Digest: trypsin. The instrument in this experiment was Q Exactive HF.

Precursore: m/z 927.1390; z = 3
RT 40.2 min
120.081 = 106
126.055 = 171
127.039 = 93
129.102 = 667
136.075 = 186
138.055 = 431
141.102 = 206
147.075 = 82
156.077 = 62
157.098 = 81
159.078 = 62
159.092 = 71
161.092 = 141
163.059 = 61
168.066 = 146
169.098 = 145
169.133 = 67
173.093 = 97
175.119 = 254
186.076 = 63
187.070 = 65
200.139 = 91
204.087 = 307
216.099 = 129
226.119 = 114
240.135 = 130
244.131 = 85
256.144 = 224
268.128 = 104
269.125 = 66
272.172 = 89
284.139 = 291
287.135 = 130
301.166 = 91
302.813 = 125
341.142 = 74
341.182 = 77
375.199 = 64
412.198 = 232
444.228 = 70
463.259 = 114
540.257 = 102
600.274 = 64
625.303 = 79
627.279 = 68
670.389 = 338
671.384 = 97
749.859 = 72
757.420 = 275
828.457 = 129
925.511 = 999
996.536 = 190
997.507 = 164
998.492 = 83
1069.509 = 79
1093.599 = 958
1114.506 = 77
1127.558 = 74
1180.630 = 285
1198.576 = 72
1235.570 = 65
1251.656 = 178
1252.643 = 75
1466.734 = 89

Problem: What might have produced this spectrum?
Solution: TSPWQQKEEAKSQASPAPASPVVAER
Confidence: 0.99

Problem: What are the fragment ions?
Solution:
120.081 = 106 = ?
126.055 = 171 = ?
127.039 = 93 = ?
129.102 = 667 = ?
136.075 = 186 = ?
138.055 = 431 = ?
141.102 = 206 = internal-PA-CO
147.075 = 82 = ?
156.077 = 62 = ?
157.098 = 81 = ?
159.078 = 62 = internal-AS
159.092 = 71 = Imm-W
161.092 = 141 = a2
163.059 = 61 = ?
168.066 = 146 = ?
169.098 = 145 = internal-PA
169.133 = 67 = ?
173.093 = 97 = ?
175.119 = 254 = y1
186.076 = 63 = ?
187.070 = 65 = ?
200.139 = 91 = internal-AK
204.087 = 307 = ?
216.099 = 129 = internal-SQ
226.119 = 114 = ?
240.135 = 130 = internal-APA
244.131 = 85 = ?
256.144 = 224 = internal-PW-CO
268.128 = 104 = b3-H2O
269.125 = 66 = ?
272.172 = 89 = ?
284.139 = 291 = internal-PW
287.135 = 130 = y2-NH3
301.166 = 91 = ?
302.813 = 125 = ?
341.142 = 74 = ?
341.182 = 77 = ?
375.199 = 64 = y3
412.198 = 232 = internal-PWQ
444.228 = 70 = ?
463.259 = 114 = y9++
540.257 = 102 = internal-PWQQ
600.274 = 64 = b5
625.303 = 79 = ?
627.279 = 68 = ?
670.389 = 338 = y6
671.384 = 97 = ?
749.859 = 72 = ?
757.420 = 275 = y7
828.457 = 129 = y8
925.511 = 999 = y9
996.536 = 190 = y10
997.507 = 164 = ?
998.492 = 83 = ?
1069.509 = 79 = ?
1093.599 = 958 = y11
1114.506 = 77 = b9
1127.558 = 74 = ?
1180.630 = 285 = y12
1198.576 = 72 = ?
1235.570 = 65 = ?
1251.656 = 178 = y13
1252.643 = 75 = ?
1466.734 = 89 = ?

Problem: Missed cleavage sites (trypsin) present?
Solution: Yes, 2: after K7 and K11.

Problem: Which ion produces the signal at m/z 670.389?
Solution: For m/z 670.389, the assignment is y6: the last 6 residues (PVVAER), charge 1+.

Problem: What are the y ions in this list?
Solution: y1, y3, y6, y7, y8, y9, y10, y11, y12 and y13.

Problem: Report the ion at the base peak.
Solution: At m/z 925.511 the ion is y9, which denotes the last 9 residues (PASPVVAER), charge 1+.